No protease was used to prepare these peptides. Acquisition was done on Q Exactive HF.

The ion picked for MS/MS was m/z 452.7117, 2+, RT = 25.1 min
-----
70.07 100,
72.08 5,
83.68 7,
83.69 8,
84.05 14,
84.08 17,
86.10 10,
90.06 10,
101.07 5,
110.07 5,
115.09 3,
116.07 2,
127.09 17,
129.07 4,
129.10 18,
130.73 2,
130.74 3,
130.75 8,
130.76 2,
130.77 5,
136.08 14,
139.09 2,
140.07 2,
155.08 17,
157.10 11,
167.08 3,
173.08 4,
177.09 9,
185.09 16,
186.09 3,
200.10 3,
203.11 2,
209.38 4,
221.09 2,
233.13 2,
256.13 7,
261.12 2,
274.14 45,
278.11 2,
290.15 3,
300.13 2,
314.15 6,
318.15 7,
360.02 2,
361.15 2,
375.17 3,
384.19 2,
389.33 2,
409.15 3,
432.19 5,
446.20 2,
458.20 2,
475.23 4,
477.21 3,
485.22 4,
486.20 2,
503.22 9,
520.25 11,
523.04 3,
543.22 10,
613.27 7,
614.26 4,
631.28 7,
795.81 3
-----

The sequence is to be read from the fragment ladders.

The precursor's neutral mass is 903.409 Da, given m/z 452.7117 and charge 2+.

y ions in order from the C-terminus, measured from water plus a proton (19.018):
y1 90.06: +71.04 = A
y2 177.09: +87.03 = S
y3 274.14: +97.05 = P
What is left from the last y ion to MH+: 630.28 = an unread stretch

b ions: N-terminus first, starting mass one proton (1.007):
b2 155.08: +154.07 = a gap consistent with G + P
b3 318.15: +163.07 = Y
b4 375.17: +57.02 = G
b5 432.19: +57.02 = G
b6 503.22: +71.03 = A
b7 631.28: +128.06 = Q
What is left from the last b ion to MH+ less water: 255.13 = an unread stretch

Partial sequence: <154.07>YGGAQPSA.

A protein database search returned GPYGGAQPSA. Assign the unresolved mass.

- GP: calculated 154.074, observed 154.07
Peptide mass: 903.409 Da (calculated).

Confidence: 0.99
Labelled peaks: 90.06 is y1, 177.09 is y2, 274.14 is y3, 155.08 is b2, 318.15 is b3, 375.17 is b4, 432.19 is b5, 503.22 is b6, 631.28 is b7, 256.13 is y3-H2O, 384.19 is y4-H2O, 300.13 is b3-H2O, 485.22 is b6-H2O, 613.27 is b7-H2O, 614.26 is b7-NH3, 127.09 is a2, 290.15 is a3, 475.23 is a6, 129.07 is internal GA, 157.10 is internal PS-CO, 167.08 is internal PS-H2O, 185.09 is internal PS, 186.09 is internal GGA, 200.10 is internal AQ, 221.09 is internal YG, 233.13 is internal PY-CO, 261.12 is internal PY, 278.11 is internal YGG, 314.15 is internal GGAQ, 446.20 is internal PYGGA, 70.07 is Imm-P, 84.05 is Imm-Q-NH3, 101.07 is Imm-Q, 136.08 is Imm-Y